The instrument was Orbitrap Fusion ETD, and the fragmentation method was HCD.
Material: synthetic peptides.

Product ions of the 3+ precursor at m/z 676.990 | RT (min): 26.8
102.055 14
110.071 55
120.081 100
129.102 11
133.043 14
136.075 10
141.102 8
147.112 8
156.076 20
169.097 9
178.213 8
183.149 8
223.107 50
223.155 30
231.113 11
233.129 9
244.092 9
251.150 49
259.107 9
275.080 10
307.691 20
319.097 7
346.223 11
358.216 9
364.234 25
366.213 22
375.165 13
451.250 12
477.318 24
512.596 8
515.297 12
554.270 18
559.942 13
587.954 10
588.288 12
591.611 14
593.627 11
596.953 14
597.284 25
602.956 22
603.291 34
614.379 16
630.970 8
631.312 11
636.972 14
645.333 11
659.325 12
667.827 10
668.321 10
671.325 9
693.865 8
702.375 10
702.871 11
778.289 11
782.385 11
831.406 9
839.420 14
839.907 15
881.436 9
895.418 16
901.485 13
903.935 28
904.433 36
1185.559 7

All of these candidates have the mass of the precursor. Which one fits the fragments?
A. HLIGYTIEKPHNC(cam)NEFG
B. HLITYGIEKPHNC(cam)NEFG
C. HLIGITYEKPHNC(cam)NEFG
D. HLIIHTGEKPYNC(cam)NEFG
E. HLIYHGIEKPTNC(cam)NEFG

Best fit: D

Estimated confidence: high, 99%
Fragment annotation: 223.11 -> y2+, 631.31 -> y16+++, 251.15 -> b2+, 364.23 -> b3+, 477.32 -> b4+, 614.38 -> b5+, 307.69 -> b5++, 358.22 -> b6++, 901.49 -> b8+, 451.25 -> b8++, 515.30 -> b9++, 702.38 -> b12++, 782.39 -> b13++, 839.42 -> b14++, 903.94 -> b15++, 346.22 -> b3-H2O+, 693.87 -> b12-NH3++, 895.42 -> b15-NH3++, 223.16 -> a2+, 671.33 -> prec-NH3+++, 244.09 -> internal NE, 275.08 -> internal NC(cam), 375.17 -> internal PYN, 778.29 -> internal PYNC(cam)NE, 102.06 -> imm. E, 110.07 -> imm. H, 120.08 -> imm. F, 133.04 -> imm. C(cam), 136.08 -> imm. Y, 702.87 -> b12++ M+1, 904.43 -> b15++ M+1